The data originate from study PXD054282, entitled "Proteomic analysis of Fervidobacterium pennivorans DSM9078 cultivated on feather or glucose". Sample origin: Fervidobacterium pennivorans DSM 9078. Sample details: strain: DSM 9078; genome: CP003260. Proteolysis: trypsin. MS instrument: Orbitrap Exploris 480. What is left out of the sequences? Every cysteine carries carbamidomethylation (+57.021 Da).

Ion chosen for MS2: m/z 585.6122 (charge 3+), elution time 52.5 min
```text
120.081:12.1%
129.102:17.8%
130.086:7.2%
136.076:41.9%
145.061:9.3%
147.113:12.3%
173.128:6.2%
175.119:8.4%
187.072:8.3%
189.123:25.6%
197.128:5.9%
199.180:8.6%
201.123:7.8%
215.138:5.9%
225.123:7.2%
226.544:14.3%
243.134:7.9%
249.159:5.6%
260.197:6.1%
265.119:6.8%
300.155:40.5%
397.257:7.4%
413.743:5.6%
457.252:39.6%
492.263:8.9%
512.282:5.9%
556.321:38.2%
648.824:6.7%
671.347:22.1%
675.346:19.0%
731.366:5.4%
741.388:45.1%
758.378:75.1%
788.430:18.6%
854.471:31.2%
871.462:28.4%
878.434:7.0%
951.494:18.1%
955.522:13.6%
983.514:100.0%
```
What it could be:
#1 SGNTEESVYLYDHLK (confident)
PTMs: none
Elemental formula: C77H115N19O28
Mass error: -0.6 ppm
Share of listed intensity explained: 21%
Cleavages seen: 8 of 14
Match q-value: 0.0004
Source protein: Sugar phosphate isomerase involved in capsule formation (Ferpe_1863, H9UEH0)
Position in protein: 95-109
Organism: Fervidobacterium pennivorans
Precursor neutral mass: 1753.815 Da
Assignments:
```text
120.081:12.1% ?
129.102:17.8% y1-H2O
130.086:7.2% y1-NH3
136.076:41.9% immonium Y
145.061:9.3% b2
147.113:12.3% y1
173.128:6.2% ?
175.119:8.4% ?
187.072:8.3% ?
189.123:25.6% ?
197.128:5.9% ?
199.180:8.6% ?
201.123:7.8% ?
215.138:5.9% ?
225.123:7.2% ?
226.544:14.3% ?
243.134:7.9% ?
249.159:5.6% ?
260.197:6.1% y2
265.119:6.8% ?
300.155:40.5% ?
397.257:7.4% y3
413.743:5.6% ?
457.252:39.6% ?
492.263:8.9% ?
512.282:5.9% y4
556.321:38.2% ?
648.824:6.7% ?
671.347:22.1% ?
675.346:19.0% y5
731.366:5.4% ?
741.388:45.1% ?
758.378:75.1% ?
788.430:18.6% y6
854.471:31.2% ?
871.462:28.4% ?
878.434:7.0% ?
951.494:18.1% y7
955.522:13.6% ?
983.514:100.0% ?
```